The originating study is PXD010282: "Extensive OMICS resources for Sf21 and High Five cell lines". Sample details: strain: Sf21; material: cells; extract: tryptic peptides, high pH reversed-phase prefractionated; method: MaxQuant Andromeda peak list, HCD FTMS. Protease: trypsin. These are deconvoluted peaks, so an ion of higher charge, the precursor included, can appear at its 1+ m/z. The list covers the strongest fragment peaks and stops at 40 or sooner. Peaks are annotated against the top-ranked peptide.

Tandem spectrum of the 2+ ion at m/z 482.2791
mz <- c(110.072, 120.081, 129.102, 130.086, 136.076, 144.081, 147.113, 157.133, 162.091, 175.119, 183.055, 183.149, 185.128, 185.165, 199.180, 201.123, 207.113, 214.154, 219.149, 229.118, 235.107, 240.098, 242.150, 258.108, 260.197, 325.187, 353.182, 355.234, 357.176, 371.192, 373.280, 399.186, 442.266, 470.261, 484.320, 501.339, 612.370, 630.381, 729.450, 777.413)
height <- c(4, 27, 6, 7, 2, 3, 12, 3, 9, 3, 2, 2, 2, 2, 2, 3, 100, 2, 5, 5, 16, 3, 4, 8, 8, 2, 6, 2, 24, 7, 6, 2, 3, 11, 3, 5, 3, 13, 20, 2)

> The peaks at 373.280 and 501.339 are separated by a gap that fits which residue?
The two peaks differ by 128.059; this matches glutamine (Q), residue mass 128.059.

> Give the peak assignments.
m/z 147.113: y1 +K
m/z 260.197: y2 +I
m/z 373.280: y3 +L
m/z 501.339: y4 +Q
m/z 630.381: y5 +E
m/z 729.450: y6 +V
m/z 235.107: b2 +SF
m/z 129.102: y1-H2O
m/z 130.086: y1-NH3
m/z 612.370: y5-H2O
m/z 207.113: a2
m/z 201.123: int VE-CO
m/z 214.154: int QL-CO
m/z 229.118: int VE
m/z 240.098: int EQ-H2O
m/z 242.150: int QL
m/z 258.108: int EQ
m/z 353.182: int EQL-H2O
m/z 355.234: int QLI
m/z 357.176: int VEQ
m/z 371.192: int EQL
m/z 470.261: int VEQL
m/z 120.081: imm F

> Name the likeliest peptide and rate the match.
1. SFVEQLIK [99%]

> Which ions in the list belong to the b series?
b2.